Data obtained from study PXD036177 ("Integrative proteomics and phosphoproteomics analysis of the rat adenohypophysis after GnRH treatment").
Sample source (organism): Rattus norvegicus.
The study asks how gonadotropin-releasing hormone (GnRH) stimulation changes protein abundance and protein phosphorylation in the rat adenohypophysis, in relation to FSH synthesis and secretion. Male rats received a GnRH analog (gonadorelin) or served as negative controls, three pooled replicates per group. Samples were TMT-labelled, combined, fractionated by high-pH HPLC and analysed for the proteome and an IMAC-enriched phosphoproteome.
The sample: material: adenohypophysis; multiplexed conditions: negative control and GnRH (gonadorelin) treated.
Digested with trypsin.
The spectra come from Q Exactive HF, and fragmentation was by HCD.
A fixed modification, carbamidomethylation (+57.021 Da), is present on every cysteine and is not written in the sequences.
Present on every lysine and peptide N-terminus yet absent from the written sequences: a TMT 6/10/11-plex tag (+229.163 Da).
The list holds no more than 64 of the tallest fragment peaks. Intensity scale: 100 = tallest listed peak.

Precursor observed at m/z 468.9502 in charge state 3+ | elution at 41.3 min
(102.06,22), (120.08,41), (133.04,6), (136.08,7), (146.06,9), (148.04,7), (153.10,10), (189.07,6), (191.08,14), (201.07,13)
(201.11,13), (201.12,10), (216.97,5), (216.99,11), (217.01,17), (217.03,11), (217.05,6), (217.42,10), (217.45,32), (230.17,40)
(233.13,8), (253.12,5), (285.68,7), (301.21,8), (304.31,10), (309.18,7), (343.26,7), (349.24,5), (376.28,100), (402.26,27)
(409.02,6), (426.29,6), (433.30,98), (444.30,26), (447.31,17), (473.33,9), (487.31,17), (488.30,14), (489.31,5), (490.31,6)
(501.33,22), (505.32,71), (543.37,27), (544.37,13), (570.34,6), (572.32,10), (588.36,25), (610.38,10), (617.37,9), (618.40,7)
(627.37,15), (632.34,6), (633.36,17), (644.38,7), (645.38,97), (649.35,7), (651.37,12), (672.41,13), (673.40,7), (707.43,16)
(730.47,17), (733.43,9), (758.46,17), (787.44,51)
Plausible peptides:
1) LTVEDLEK, 99%
Mods: only the fixed ones
Calculated monoisotopic mass: 1403.8277 Da
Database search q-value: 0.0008
Source protein: Microtubule-associated protein RP/EB family member 1 (Mapre1, Q66HR2)
Position in protein: 205-212
Stretches of unproven order: none
Assignments: 102.06 (imm(E)); 230.17 (cleaved tag); 343.26 (b1); 376.28 (y1); 426.29 (b2-H2O); 444.30 (b2); 487.31 (y2-H2O); 505.32 (y2); 543.37 (b3); 618.40 (y3); 672.41 (b4); 733.43 (y4); 787.44 (b5)